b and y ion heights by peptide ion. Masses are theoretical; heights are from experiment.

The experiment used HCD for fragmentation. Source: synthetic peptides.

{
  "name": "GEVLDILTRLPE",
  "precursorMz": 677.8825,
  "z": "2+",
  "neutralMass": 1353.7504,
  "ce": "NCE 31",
  "mass": [148.060, 187.071, 245.113, 286.140, 358.197, 399.224, 499.287, 514.251, 514.298, 615.346, 627.335, 728.430, 740.419, 841.514, 956.541, 997.568, 1069.625, 1110.652, 1168.694],
  "intensity": [2, 31, 100, 52, 10, 8, 3, 5, 10, 33, 8, 44, 2, 24, 41, 19, 19, 27, 2],
  "annotation": ["y1", "b2", "y2", "b3", "y3", "b4", "b9^2", "b5", "y4", "y5", "b6", "y6", "b7", "y7", "y8", "b9", "y9", "b10", "y10"]
}

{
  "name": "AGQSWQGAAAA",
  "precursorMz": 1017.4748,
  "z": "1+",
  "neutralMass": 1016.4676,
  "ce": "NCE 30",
  "mass": [344.156, 488.246, 530.236, 658.294, 715.316, 786.353, 857.390],
  "intensity": [90, 46, 86, 83, 75, 100, 82],
  "annotation": ["b4", "y6", "b5", "b6", "b7", "b8", "b9"]
}

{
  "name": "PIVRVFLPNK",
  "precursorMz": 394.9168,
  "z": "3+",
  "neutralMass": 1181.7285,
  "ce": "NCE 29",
  "mass": [147.113, 211.144, 233.660, 261.156, 283.195, 356.729, 358.208, 413.271, 466.314, 471.293, 486.803, 543.345, 565.382, 712.450, 825.535],
  "intensity": [73, 25, 13, 33, 13, 78, 89, 36, 14, 14, 83, 87, 20, 100, 88],
  "annotation": ["y1", "b2", "b4^2", "y2", "b5^2", "b6^2", "y3", "b7^2", "b4", "y4", "y8^2", "y9^2", "b5", "b6", "b7"]
}

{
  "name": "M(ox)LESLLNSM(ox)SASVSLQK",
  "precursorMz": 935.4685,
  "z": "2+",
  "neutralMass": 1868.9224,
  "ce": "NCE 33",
  "mass": [147.113, 261.127, 275.171, 388.255, 390.169, 475.287, 477.201, 574.356, 590.285, 661.388, 703.370, 732.425, 819.457, 1053.525, 1167.567, 1280.651],
  "intensity": [9, 100, 9, 10, 75, 60, 21, 16, 8, 26, 7, 8, 16, 8, 24, 23],
  "annotation": ["y1", "b2", "y2", "y3", "b3", "y4", "b4", "y5", "b5", "y6", "b6", "y7", "y8", "y10", "y11", "y12"]
}

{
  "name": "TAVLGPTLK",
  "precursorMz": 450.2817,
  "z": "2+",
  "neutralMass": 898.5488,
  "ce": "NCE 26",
  "mass": [147.113, 173.092, 260.197, 272.160, 314.705, 364.239, 385.245, 458.297, 515.319, 628.403, 727.471, 798.508],
  "intensity": [2, 73, 3, 38, 1, 8, 3, 10, 79, 100, 88, 10],
  "annotation": ["y1", "b2", "y2", "b3", "y6^2", "y7^2", "b4", "y4", "y5", "y6", "y7", "y8"]
}

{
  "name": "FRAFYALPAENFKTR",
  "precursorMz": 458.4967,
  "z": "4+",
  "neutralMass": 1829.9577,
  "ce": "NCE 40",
  "mass": [175.119, 276.167, 304.177, 321.507, 333.190, 343.176, 375.214, 378.695, 397.711, 404.262, 433.230, 481.756, 522.282, 551.330, 665.373, 685.346, 756.383, 778.406, 794.416, 865.453, 869.467, 962.505],
  "intensity": [47, 54, 21, 28, 15, 1, 16, 1, 14, 38, 46, 100, 39, 31, 54, 55, 88, 4, 60, 80, 3, 6],
  "annotation": ["y1", "y2", "b2", "y8^3", "y5^2", "b5^2", "b3", "b6^2", "y6^2", "y3", "y7^2", "y8^2", "b4", "y4", "y5", "b5", "b6", "b13^2", "y6", "y7", "b7", "y8"]
}

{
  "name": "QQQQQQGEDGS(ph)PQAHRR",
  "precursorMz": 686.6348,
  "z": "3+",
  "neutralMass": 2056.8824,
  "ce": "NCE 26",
  "mass": [175.119, 234.643, 257.124, 270.162, 331.220, 382.717, 385.183, 466.217, 468.279, 494.727, 513.242, 539.316, 552.241, 616.762, 641.300, 645.273, 709.302, 769.359, 773.331, 837.361, 901.390, 931.426, 965.419, 988.447, 1070.450],
  "intensity": [5, 7, 44, 6, 2, 71, 25, 2, 2, 27, 11, 1, 23, 7, 5, 100, 33, 1, 32, 30, 29, 1, 1, 3, 2],
  "annotation": ["y1", "y3^2", "b2", "y4^2", "y2", "y6^2", "b3", "y7^2", "y3", "y8^2", "b4", "y4", "y9^2", "y10^2", "b5", "y11^2", "y12^2", "b6", "y13^2", "y14^2", "y15^2", "y7", "y16^2", "y8", "b9"]
}

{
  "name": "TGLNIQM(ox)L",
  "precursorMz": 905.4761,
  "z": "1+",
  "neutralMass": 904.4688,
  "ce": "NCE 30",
  "mass": [272.160, 279.137, 386.203, 407.196, 499.287, 520.280, 627.346, 774.381],
  "intensity": [15, 53, 100, 53, 58, 15, 17, 14],
  "annotation": ["b3", "y2", "b4", "y3", "b5", "y4", "b6", "b7"]
}

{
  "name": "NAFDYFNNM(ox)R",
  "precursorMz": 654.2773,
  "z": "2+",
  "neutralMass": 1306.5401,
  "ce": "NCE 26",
  "mass": [175.119, 186.087, 322.154, 333.156, 349.158, 430.690, 436.197, 448.183, 488.203, 550.240, 561.737, 597.256, 611.246, 697.309, 758.314, 860.372, 975.399, 986.400, 1122.467, 1193.504],
  "intensity": [5, 75, 6, 52, 1, 12, 14, 22, 3, 47, 27, 5, 7, 67, 3, 58, 100, 1, 76, 2],
  "annotation": ["y1", "b2", "y2", "b3", "y5^2", "y6^2", "y3", "b4", "y7^2", "y4", "y8^2", "y9^2", "b5", "y5", "b6", "y6", "y7", "b8", "y8", "y9"]
}

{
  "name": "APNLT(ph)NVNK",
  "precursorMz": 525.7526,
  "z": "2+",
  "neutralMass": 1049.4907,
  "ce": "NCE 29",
  "mass": [147.113, 169.097, 261.156, 283.140, 360.224, 396.224, 474.267, 490.234, 655.281, 691.281, 768.365, 790.349, 882.408, 904.392, 979.461],
  "intensity": [15, 18, 24, 8, 5, 6, 14, 100, 6, 2, 7, 7, 27, 4, 4],
  "annotation": ["y1", "b2", "y2", "b3", "y3", "b4", "y4", "y8^2", "y5", "b6", "y6", "b7", "y7", "b8", "y8"]
}

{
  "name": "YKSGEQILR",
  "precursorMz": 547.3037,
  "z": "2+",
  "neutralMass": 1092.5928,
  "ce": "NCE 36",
  "mass": [175.119, 288.203, 292.166, 379.198, 401.287, 465.772, 529.346, 658.388, 715.410, 802.442, 930.537],
  "intensity": [8, 3, 7, 2, 2, 9, 8, 2, 18, 100, 5],
  "annotation": ["y1", "y2", "b2", "b3", "y3", "y8^2", "y4", "y5", "y6", "y7", "y8"]
}

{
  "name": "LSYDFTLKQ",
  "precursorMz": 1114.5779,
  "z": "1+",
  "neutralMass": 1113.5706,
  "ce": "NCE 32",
  "mass": [147.076, 201.123, 275.171, 388.255, 479.214, 489.303, 626.282, 636.372, 727.330, 751.398, 840.414, 914.462, 968.509],
  "intensity": [24, 30, 100, 28, 58, 24, 12, 22, 28, 12, 11, 9, 9],
  "annotation": ["y1", "b2", "y2", "y3", "b4", "y4", "b5", "y5", "b6", "y6", "b7", "y7", "b8"]
}